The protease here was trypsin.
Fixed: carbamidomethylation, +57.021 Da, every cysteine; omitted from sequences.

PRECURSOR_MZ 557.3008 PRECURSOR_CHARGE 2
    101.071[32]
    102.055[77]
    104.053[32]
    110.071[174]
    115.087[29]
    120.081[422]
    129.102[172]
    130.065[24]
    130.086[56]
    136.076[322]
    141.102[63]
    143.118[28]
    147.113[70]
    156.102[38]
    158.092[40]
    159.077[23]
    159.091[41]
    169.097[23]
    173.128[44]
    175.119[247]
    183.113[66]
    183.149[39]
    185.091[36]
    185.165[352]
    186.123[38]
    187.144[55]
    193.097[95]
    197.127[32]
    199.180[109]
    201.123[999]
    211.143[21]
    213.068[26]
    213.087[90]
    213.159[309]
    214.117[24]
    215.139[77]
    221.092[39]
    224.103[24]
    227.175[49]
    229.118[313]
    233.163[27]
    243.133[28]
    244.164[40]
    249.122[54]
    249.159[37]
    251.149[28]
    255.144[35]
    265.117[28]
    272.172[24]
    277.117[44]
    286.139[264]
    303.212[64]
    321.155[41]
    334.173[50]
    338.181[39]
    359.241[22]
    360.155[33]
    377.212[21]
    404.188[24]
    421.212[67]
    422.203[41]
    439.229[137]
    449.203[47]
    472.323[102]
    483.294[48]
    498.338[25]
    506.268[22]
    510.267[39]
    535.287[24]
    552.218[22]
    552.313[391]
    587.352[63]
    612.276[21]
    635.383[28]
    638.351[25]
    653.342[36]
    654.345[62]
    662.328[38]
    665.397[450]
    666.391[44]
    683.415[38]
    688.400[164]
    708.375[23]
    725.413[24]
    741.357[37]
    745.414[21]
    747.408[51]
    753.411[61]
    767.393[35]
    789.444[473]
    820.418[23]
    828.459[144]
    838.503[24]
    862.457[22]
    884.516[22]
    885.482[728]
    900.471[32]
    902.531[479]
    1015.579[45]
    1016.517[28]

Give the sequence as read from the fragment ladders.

Neutral precursor mass: 1112.587 Da, from m/z 557.3008 at charge 2+.

y ladder from the C-terminus, baseline water + proton = 19.018:
y1 175.119: +156.101 = R
y2 338.181: +163.062 = Y
y3 439.229: +101.048 = T
y4 552.313: +113.084 = L/I
y5 665.397: +113.084 = L/I
y6 828.459: +163.062 = Y
y7 885.482: +57.023 = G
From: last y ion; to: whole peptide (MH+); difference: 228.11 = maybe D + L/I, or E + V, or M + P; order not shown

b ladder, read from the N-terminal end, beginning with a proton (1.007):
b2 229.118: +228.111 = maybe D + L/I, or E + V, or M + P; order not shown
b3 286.139: +57.021 = G
b4 449.203: +163.064 = Y

These singly charged ions give only part of the sequence: [gap 228.111]GYLLTYR. Each L may be isoleucine.

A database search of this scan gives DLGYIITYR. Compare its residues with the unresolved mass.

228.111: DL, 228.111 by calculation
Total: 1112.587 Da calculated, 1112.587 Da from the precursor.

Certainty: confident
Assigned peaks: 201.123 -> a2 | 885.482 -> y7 | 665.397 -> y5 | 552.313 -> y4 | 136.076 -> imm(Y) | 229.118 -> b2 | 286.139 -> b3 | 175.119 -> y1 | 828.459 -> y6 | 439.229 -> y3 | 199.180 -> internal II-CO | 193.097 -> internal GY-CO | 215.139 -> internal IT | 187.144 -> internal IT-CO | 334.173 -> internal LGY | 227.175 -> internal II | 449.203 -> b4 | 321.155 -> y2-NH3 | 422.203 -> y3-NH3 | 158.092 -> y1-NH3 | 338.181 -> y2 | 221.092 -> internal GY | 197.127 -> internal IT-H2O | 265.117 -> internal TY | 535.287 -> y4-NH3
Another precursor seems to contribute: VLITTDLLAR [z=2] - 213.159 -> b2 | 359.241 -> y3 | 472.323 -> y4 | 587.352 -> y5 | 688.400 -> y6 | 789.444 -> y7 | 902.531 -> y8